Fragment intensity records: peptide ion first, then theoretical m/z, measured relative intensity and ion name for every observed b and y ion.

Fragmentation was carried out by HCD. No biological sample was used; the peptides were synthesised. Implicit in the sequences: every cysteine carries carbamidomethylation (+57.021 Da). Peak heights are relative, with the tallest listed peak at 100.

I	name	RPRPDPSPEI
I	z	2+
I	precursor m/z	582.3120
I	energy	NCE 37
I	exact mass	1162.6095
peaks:
'132.102' '1.6' "y1"
'254.161' '6.2' "b2"
'261.145' '2.9' "y2"
'311.675' '100.0' "b5(2+)"
'358.197' '46.8' "y3"
'360.201' '2.6' "b6(2+)"
'403.717' '7.4' "b7(2+)"
'410.262' '2.6' "b3"
'445.229' '8.4' "y4"
'507.315' '3.5' "b4"
'516.765' '8.9' "b9(2+)"
'542.282' '18.7' "y5"
'622.342' '41.1' "b5"
'719.395' '1.6' "b6"
'754.362' '1.8' "y7"
'910.463' '1.9' "y8"
'1007.516' '5.4' "y9"

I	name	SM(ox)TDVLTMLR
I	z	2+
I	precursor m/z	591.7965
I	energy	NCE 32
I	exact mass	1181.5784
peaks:
'175.119' '22.4' "y1"
'235.075' '39.6' "b2"
'288.203' '8.7' "y2"
'336.122' '9.1' "b3"
'419.243' '8.7' "y3"
'451.149' '11.2' "b4"
'520.291' '27.1' "y4"
'633.375' '50.9' "y5"
'732.444' '40.2' "y6"
'847.471' '43.9' "y7"
'948.518' '100.0' "y8"

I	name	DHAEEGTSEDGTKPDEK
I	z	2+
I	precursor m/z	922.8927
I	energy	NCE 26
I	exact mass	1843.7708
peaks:
'253.093' '73.8' "b2"
'276.155' '58.7' "y2"
'324.130' '37.9' "b3"
'488.235' '100.0' "y4"
'582.215' '50.5' "b5"
'774.399' '51.4' "y7"
'865.379' '68.5' "y16(2+)"
'1071.386' '37.2' "b10"
'1206.548' '19.7' "y11"
'1263.570' '41.8' "y12"
'1357.550' '41.5' "b13"
'1521.655' '22.2' "y14"
'1569.630' '41.3' "b15"

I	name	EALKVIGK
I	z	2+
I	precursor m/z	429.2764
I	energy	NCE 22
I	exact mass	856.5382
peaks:
'147.113' '44.8' "y1"
'201.087' '59.6' "b2"
'204.134' '100.0' "y2"
'272.694' '6.7' "y5(2+)"
'314.171' '11.4' "b3"
'317.218' '53.0' "y3"
'329.237' '40.6' "y6(2+)"
'364.755' '76.7' "y7(2+)"
'416.287' '79.4' "y4"
'442.266' '8.1' "b4"
'541.334' '14.8' "b5"
'544.382' '75.5' "y5"
'654.419' '26.0' "b6"
'657.466' '93.9' "y6"
'711.440' '30.0' "b7"
'728.503' '10.6' "y7"

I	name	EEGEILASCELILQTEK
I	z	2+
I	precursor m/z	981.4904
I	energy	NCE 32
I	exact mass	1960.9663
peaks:
'147.113' '12.2' "y1"
'259.092' '25.3' "b2"
'276.155' '4.0' "y2"
'316.114' '41.2' "b3"
'377.203' '47.8' "y3"
'445.157' '64.4' "b4"
'505.262' '47.7' "y4"
'558.241' '34.1' "b5"
'618.346' '100.0' "y5"
'646.332' '9.4' "y11(2+)"
'671.325' '14.7' "b6"
'731.430' '29.5' "y6"
'742.362' '9.9' "b7"
'844.514' '19.9' "y7"
'973.556' '17.7' "y8"
'1118.467' '7.5' "b10"
'1133.587' '28.1' "y9"
'1220.619' '87.3' "y10"
'1291.656' '95.2' "y11"
'1404.740' '60.8' "y12"
'1517.824' '14.9' "y13"

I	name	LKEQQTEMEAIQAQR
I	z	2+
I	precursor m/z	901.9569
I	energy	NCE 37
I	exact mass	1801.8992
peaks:
'175.119' '43.7' "y1"
'242.186' '34.2' "b2"
'303.178' '12.4' "y2"
'371.229' '29.8' "b3"
'374.215' '26.4' "y3"
'502.273' '38.5' "y4"
'615.357' '23.4' "y5"
'686.394' '56.4' "y6"
'815.437' '53.3' "y7"
'845.415' '13.7' "y14(2+)"
'946.477' '78.3' "y8"
'1075.520' '54.9' "y9"
'1176.568' '100.0' "y10"
'1304.626' '37.5' "y11"
'1432.685' '17.8' "y12"
'1561.728' '23.9' "y13"